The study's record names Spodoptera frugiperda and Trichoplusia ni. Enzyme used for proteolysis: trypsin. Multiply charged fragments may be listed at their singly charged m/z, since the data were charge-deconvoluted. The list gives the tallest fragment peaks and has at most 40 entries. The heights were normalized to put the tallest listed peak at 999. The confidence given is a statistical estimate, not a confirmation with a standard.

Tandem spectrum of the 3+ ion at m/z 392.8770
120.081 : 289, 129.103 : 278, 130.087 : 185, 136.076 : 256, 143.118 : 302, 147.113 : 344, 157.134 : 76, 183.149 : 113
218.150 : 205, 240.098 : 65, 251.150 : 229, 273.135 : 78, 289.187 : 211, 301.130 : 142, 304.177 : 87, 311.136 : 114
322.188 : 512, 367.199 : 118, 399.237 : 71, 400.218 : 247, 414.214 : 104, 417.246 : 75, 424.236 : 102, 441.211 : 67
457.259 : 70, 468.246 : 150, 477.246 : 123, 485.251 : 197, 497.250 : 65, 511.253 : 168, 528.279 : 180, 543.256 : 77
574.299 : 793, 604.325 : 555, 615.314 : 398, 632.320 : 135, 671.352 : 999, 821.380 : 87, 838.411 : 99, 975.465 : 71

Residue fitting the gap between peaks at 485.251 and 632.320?
For a gap of 147.069, the match is phenylalanine (F), with residue mass 147.068.

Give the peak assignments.
120.08 immonium F, 129.10 y1-H2O+, 130.09 y1-NH3+, 136.08 immonium Y, 147.11 y1+, 157.13 a2+, 218.15 y2+, 289.19 y3+, 304.18 b3-H2O+, 322.19 b3+, 399.24 y4-H2O+, 400.22 y4-NH3+, 414.21 LHY internal, 417.25 y4+, 457.26 a4+, 485.25 b4+, 528.28 y5-NH3+, 604.33 a5+, 632.32 b5+, 838.41 y7-NH3+, 975.47 y8-NH3+

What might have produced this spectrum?
ALHYFQQAAK (prob. 99%)